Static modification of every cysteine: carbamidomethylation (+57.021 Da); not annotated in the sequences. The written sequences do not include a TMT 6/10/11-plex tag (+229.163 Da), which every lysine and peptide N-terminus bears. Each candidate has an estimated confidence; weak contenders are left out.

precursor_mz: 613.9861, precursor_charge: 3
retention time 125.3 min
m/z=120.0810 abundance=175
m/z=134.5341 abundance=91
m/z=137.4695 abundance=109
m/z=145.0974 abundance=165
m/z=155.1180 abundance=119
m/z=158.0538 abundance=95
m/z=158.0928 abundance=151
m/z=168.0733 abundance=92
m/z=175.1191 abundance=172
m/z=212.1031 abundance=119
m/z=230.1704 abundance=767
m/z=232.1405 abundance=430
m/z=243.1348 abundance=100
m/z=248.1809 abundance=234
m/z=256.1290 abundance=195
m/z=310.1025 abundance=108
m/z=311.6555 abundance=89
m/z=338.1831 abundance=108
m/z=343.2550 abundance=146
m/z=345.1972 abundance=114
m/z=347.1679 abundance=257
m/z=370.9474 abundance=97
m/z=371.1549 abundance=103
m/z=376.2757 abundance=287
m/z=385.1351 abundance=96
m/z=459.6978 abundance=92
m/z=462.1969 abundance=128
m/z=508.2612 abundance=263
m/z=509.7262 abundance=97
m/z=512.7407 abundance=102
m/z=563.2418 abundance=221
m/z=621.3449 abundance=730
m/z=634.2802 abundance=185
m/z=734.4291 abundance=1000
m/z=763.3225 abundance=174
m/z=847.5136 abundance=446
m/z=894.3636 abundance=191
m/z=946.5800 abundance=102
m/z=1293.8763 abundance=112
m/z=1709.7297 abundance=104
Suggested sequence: DYLLLVMEATDDGR, 0.99
Modified residues: only the fixed ones | Molecular formula: C77[13C]4H131N18[15N]O27S | Calculated monoisotopic mass: 1838.9287 Da | Taxon: Mus musculus | Observed mass: 1838.936 Da
What each peak is:
ion	m/z
y1-NH3	158.09
y1	175.12
intact tag	230.17
y2	232.14
b1	345.20
y3	347.17
y4	462.20
b2	508.26
y5	563.24
b3	621.34
y6	634.28
b4	734.43
y7	763.32
b5	847.51
y8	894.36
b6	946.58

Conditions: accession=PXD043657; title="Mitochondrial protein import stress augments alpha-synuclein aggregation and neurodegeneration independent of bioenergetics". This sample is of Mus musculus origin. Experimental condition: material: spinal cord, Triton X-100 insoluble fraction; extract: 0.5% Triton X-100 insoluble fraction. Cleaved with trypsin. Mass spectrometer used: Orbitrap Fusion Lumos.